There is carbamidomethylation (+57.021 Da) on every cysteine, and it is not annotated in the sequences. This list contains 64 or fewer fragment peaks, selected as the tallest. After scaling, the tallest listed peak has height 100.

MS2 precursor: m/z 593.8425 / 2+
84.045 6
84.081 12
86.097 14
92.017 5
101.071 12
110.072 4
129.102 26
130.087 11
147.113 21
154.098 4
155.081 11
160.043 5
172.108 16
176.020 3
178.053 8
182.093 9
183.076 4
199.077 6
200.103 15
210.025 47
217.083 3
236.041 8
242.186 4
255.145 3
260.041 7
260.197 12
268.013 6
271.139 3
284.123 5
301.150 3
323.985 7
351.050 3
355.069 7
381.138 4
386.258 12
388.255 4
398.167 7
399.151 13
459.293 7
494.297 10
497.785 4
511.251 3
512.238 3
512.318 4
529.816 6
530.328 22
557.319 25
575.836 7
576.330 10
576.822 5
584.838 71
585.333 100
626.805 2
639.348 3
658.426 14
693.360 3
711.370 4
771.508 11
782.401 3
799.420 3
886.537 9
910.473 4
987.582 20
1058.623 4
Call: QATDLKAAQLK (confident)
Modifications: none
Monoisotopic mass: 1185.6717 Da
Mass error: -1.1 ppm
Protein's organism: Homo sapiens
Residues the ladder does not order: none
Ion assignments: 84.05 -> immonium Q-NH3, 84.08 -> immonium K-NH3, 86.10 -> immonium L/I, 101.07 -> a1, 129.10 -> y1-H2O, 130.09 -> y1-NH3, 147.11 -> y1, 172.11 -> a2, 182.09 -> b2-H2O, 183.08 -> b2-NH3, 200.10 -> b2, 217.08 -> int. TD, 242.19 -> y2-H2O, 260.20 -> y2, 271.14 -> int. AAQ, 284.12 -> b3-NH3, 301.15 -> b3, 386.26 -> y7 2+, 388.26 -> y3, 398.17 -> b4-H2O, 399.15 -> b4-NH3, 459.29 -> y4, 494.30 -> y9 2+, 511.25 -> b5-H2O, 512.24 -> b5-NH3, 529.82 -> y10 2+, 530.33 -> y5, 584.84 -> prec-H2O 2+, 585.33 -> prec-NH3 2+, 639.35 -> b6-H2O, 658.43 -> y6, 711.37 -> b7-NH3, 771.51 -> y7, 782.40 -> b8-NH3, 886.54 -> y8, 987.58 -> y9, 1058.62 -> y10

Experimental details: Species in the dataset: Homo sapiens and Mus musculus. Protein cleavage by trypsin. Source instrument: Q Exactive.